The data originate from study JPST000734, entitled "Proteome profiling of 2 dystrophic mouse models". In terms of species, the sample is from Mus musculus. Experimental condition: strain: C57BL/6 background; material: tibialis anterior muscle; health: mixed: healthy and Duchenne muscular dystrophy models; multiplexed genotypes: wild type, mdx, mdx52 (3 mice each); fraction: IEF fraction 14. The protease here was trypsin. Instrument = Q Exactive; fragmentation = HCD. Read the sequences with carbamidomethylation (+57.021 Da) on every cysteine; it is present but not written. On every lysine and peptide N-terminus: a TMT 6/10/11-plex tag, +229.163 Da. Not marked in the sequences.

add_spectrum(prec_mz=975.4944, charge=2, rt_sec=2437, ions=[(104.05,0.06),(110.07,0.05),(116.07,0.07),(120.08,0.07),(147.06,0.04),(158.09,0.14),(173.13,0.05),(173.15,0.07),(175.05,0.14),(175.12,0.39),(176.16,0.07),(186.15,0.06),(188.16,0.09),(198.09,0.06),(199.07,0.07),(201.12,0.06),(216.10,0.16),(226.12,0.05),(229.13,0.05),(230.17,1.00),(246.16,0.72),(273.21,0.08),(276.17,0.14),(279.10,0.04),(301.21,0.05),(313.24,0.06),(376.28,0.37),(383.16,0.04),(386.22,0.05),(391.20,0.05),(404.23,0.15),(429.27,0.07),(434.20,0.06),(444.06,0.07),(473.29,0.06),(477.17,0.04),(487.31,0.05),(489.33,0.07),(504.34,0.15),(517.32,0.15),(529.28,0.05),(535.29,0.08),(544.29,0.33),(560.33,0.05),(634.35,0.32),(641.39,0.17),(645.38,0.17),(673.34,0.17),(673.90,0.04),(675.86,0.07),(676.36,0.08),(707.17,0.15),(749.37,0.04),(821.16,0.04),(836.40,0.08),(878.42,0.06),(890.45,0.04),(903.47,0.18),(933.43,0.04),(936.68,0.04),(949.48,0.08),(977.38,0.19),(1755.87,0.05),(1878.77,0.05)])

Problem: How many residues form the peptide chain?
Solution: The peptide is 16 residues long.

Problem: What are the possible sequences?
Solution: AQDEYLTVTGNPADAR
Probability correct: 0.99

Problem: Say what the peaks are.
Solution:
  175.12 y1
  246.16 y2
  529.28 y5
  301.21 b1
  429.27 b2
  544.29 b3
  673.34 b4
  836.40 b5
  949.48 b6
  158.09 y1-NH3
  229.13 y2-NH3
  273.21 a1
  230.17 tag ion